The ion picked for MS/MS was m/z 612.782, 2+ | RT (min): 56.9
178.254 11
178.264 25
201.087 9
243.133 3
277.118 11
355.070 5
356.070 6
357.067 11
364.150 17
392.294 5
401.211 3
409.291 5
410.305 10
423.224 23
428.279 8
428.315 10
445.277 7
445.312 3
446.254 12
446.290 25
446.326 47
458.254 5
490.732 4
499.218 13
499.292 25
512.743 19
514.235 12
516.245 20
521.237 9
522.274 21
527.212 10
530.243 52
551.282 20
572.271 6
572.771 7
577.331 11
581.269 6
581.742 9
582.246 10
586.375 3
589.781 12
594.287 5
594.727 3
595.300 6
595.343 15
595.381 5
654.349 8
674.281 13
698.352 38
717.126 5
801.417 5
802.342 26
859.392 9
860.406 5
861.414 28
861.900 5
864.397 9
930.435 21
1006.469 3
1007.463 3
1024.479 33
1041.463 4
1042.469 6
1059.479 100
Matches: {"AEYYFQKEF": "99%"}
Modified residues: none
Molecular formula: C60H77N11O17
Monoisotopic mass: 1223.5499 Da
Bonds covered: 7 of 8
From protein: Interferon-induced protein with tetratricopeptide repeats 2 (IFIT2, P09913)
Protein positions: 353-361
Species: Homo sapiens
Marked peaks: {"b2": 201.087, "y2-H2O": 277.118, "b3": 364.150, "y3": 423.224, "a4": 499.218, "y7 2+": 512.743, "b8-H2O 2+": 521.237, "b4": 527.212, "b8 2+": 530.243, "y4": 551.282, "b5": 674.281, "y5": 698.352, "b6": 802.342, "y6": 861.414, "b7": 930.435, "y7-H2O": 1006.469, "y7": 1024.479, "b8-H2O": 1041.463, "b8": 1059.479}

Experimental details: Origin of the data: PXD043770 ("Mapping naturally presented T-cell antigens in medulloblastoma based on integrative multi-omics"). The origin of the sample is Homo sapiens. Experimental condition: material: brain tumor tissue; clinical group: medulloblastoma; extract: HLA class I immunoprecipitation (W6/32). Digestion enzyme: none used. Acquisition: CID on Orbitrap Fusion Lumos.